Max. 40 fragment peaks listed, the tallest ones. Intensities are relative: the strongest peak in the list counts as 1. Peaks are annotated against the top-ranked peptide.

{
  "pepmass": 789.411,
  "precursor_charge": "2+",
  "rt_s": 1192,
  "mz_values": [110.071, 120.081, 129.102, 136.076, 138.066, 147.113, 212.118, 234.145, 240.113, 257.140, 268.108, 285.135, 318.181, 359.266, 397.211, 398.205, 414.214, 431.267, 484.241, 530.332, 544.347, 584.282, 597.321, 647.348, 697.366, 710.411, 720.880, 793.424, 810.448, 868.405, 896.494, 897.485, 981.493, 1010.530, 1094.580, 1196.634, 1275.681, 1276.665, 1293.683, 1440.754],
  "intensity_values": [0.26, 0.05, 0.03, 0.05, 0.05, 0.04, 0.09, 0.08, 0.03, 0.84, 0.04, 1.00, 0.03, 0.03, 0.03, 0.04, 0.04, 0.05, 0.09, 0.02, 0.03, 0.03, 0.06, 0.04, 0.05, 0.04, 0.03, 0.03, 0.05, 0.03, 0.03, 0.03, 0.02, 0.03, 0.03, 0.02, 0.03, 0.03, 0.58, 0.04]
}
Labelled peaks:
147.113  y1 +K
234.145  y2 +S
397.211  y3 +Y
484.241  y4 +S
597.321  y5 +I
710.411  y6 +L
896.494  y7 +W
1010.530  y8 +N
1196.634  y10 +SV
1293.683  y11 +P
647.348  y11^2
1440.754  y12 +F
720.880  y12^2
285.135  b2 +HF
868.405  b7
981.493  b8 +L
1094.580  b9 +I
129.102  y1-H2O
1275.681  y11-H2O
1276.665  y11-NH3
257.140  a2
398.205  int. PSVN
414.214  int. NWL
584.282  int. PSVNW
697.366  int. PSVNWL
110.071  immonium H
120.081  immonium F
136.076  immonium Y
Suggested sequence: HFPSVNWLISYSK
Reliability: confident, 99%
Formula: C76H108N18O19; Theoretical neutral mass: 1576.8038 Da; Share of listed intensity explained: 89%; Backbone bonds with an ion: 11 of 12; Source protein: V-type proton ATPase catalytic subunit A (Atp6v1a, P50516); Measured neutral mass: 1576.807 Da; Residues the ladder does not order: S4-V5

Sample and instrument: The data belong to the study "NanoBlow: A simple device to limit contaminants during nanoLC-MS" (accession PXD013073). The sample was obtained from Mus musculus. Experimental condition: material: brain tryptic digest; dose: 500 ng peptide injected. Digestion of the proteins employed trypsin. The peptide ions were fragmented by HCD; the mass spectrometer was Q Exactive.